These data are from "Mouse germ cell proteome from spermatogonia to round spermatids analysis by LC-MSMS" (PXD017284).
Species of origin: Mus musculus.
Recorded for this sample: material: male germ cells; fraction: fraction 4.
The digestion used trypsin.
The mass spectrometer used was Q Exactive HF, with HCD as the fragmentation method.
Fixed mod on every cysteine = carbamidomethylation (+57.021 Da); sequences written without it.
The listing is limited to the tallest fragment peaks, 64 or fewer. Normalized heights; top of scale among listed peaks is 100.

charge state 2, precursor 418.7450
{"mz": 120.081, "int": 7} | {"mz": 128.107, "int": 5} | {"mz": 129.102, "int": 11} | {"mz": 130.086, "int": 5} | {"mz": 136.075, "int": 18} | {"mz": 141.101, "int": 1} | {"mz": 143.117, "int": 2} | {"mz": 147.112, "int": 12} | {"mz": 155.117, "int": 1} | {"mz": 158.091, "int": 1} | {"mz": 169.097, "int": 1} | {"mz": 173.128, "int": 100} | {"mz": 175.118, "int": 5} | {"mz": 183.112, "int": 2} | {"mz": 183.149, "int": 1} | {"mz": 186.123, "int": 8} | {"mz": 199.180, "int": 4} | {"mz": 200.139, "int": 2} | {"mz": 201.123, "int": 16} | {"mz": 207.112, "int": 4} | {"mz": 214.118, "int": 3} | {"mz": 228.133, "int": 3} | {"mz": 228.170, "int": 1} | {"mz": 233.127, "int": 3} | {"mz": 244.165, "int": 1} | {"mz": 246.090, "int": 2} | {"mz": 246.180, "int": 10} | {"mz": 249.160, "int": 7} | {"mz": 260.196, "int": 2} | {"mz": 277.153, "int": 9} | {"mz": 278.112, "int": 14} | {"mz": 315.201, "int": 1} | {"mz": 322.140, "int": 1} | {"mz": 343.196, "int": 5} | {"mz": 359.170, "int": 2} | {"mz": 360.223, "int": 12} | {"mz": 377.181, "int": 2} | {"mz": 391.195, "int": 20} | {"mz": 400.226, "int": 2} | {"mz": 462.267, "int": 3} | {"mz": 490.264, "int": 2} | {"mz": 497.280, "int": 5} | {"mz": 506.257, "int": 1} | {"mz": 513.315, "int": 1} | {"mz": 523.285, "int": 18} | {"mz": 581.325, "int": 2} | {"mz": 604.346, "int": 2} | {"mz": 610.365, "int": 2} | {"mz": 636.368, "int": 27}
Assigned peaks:
y1-18 129.102
y1-17 130.086
immonium Y 136.075
y1 147.112
a2 173.128
b2-18 183.112
int(NV-28) 186.123
b2 201.123
int(NV) 214.118
y2-18 228.170
y2 246.180
int(LY-28) 249.160
int(LY) 277.153
int(YN) 278.112
y3-17 343.196
y3 360.223
int(YNV) 377.181
int(LYN) 391.195
int(LYNV) 490.264
y4-17 506.257
y4 523.285
y5 636.368
Assignment: SLLYNVK - very high, 99%
PTMs: none
Elemental formula: C39H65N9O11
Calculated mass: 835.4804 Da
Mass error: -5.9 ppm
Explained intensity: 81%
Taxon: Mus musculus
Observed mass: 835.475 Da